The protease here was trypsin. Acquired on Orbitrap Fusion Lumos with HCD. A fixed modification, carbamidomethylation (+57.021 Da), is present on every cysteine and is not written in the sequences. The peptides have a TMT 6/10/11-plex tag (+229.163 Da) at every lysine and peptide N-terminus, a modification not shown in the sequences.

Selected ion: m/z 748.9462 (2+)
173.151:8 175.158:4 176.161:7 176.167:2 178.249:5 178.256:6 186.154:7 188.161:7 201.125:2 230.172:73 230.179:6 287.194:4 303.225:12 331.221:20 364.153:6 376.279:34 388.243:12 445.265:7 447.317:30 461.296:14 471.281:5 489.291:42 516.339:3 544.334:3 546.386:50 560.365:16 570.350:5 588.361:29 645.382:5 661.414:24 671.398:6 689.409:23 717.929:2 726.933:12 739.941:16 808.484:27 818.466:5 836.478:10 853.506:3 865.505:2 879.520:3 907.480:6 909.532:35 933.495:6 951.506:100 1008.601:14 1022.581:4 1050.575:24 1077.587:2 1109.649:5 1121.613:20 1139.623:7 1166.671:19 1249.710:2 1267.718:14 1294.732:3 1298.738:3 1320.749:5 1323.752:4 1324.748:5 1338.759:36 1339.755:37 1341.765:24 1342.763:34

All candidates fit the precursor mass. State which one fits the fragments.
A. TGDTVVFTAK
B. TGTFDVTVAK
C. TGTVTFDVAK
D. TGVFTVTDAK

C, peptide TGTVTFDVAK. Matches among the b and y ions: 8 for A, 12 for B, 18 for C and 8 for D.

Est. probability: 0.99
Annotation: {"y1+": 376.279, "y2+": 447.317, "y3+": 546.386, "y4+": 661.414, "y5+": 808.484, "y6+": 909.532, "y7+": 1008.601, "y8+": 1109.649, "y9+": 1166.671, "b1+": 331.221, "b2+": 388.243, "b3+": 489.291, "b4+": 588.361, "b5+": 689.409, "b6+": 836.478, "b7+": 951.506, "b8+": 1050.575, "b9+": 1121.613, "b3-H2O+": 471.281, "b4-H2O+": 570.350, "b5-H2O+": 671.398, "b6-H2O+": 818.466, "b7-H2O+": 933.495, "a1+": 303.225, "a3+": 461.296, "a4+": 560.365, "a8+": 1022.581, "prec-H2O++": 739.941, "internal TV": 201.125, "internal TFD": 364.153, "cleaved tag": 230.172}